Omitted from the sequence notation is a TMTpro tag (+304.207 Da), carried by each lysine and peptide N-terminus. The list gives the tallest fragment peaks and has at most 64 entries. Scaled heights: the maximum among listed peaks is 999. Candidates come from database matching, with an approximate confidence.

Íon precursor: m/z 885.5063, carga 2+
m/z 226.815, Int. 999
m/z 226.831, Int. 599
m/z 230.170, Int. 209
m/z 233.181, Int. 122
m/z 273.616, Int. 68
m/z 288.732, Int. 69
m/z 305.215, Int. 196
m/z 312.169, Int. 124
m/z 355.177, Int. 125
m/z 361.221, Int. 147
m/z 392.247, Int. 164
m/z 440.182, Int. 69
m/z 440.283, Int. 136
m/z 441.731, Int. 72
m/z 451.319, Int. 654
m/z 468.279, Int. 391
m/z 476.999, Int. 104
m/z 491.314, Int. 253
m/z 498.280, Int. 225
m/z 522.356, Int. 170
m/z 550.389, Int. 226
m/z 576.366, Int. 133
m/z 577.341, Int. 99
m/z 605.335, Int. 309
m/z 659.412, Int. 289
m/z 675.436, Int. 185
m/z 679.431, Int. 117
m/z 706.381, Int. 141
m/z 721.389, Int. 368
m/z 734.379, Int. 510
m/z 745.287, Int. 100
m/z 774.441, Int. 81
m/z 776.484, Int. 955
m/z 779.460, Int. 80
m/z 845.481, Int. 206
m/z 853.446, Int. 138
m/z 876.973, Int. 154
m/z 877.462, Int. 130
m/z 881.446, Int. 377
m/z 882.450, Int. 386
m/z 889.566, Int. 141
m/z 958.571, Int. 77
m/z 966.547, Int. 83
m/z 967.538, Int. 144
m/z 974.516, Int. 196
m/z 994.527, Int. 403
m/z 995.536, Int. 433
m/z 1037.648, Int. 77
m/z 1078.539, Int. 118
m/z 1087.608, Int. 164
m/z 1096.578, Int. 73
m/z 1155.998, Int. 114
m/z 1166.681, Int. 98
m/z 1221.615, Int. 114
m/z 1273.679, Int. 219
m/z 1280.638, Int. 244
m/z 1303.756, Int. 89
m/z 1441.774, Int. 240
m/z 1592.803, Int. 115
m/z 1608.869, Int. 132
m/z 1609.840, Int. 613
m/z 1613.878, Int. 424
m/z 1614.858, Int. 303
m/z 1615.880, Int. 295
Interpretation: YHEFLPEVK
Confidence: 99%
Modified residues: only the fixed ones
Calculated monoisotopic mass: 1769.0009 Da
Taxon: Bdellovibrio bacteriovorus
Residues the ladder does not order: none
Peak labels: intact tag = 305.215 | a1 = 440.283 | y1 = 451.319 | b1 = 468.279 | y2 = 550.389 | a2 = 577.341 | b2 = 605.335 | y3 = 679.431 | a3 = 706.381 | b3 = 734.379 | y4 = 776.484 | a4 = 853.446 | b4 = 881.446 | b4 M+1 = 882.450 | y5 = 889.566 | b5 = 994.527 | b5 M+1 = 995.536

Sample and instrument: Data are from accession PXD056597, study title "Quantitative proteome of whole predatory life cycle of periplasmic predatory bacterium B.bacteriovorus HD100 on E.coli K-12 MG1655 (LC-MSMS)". The sample was obtained from Bdellovibrio bacteriovorus HD100. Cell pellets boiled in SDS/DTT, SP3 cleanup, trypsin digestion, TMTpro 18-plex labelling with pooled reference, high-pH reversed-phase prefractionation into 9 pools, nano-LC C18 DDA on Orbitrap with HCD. Recorded for this sample: strain: HD100 and K-12 MG1655; material: cell pellet; genotype: wild type; medium: Ca/HEPES buffer. Peptides were produced with trypsin as the protease. The data come from Orbitrap Fusion Lumos.